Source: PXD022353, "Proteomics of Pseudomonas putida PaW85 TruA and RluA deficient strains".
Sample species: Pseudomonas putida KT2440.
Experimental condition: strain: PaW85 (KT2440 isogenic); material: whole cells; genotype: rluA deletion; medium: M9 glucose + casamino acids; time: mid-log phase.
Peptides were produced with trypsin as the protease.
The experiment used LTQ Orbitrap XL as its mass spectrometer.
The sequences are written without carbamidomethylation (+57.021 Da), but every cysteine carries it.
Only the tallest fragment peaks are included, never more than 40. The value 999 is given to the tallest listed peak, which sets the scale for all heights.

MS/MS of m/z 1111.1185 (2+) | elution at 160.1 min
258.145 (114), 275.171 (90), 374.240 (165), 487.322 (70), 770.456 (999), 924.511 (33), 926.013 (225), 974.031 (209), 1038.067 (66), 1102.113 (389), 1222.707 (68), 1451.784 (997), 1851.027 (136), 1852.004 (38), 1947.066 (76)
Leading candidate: ELKPGTVLRIDNDPWLVQK (confidence 0.30); else ELKPGTVIRIDNDPWLVQK (confidence 0.30); else EIKPGTVLRIDNDPWLVQK (confidence 0.30)
Mass alone cannot separate the I and L versions.
Neutral mass: 2220.222 Da
Peak identities (top candidate): 275.171 is y(2); 374.240 is y(3); 487.322 is y(4); 770.456 is y(6); 1851.027 is y(16); 926.013 is y(16)++; 1222.707 is b(11); 1451.784 is b(13); 924.511 is b(16)++; 1947.066 is b(17); 974.031 is b(17)++; 1038.067 is b(18)++; 258.145 is y(2)-NH3; 1102.113 is parent-H2O++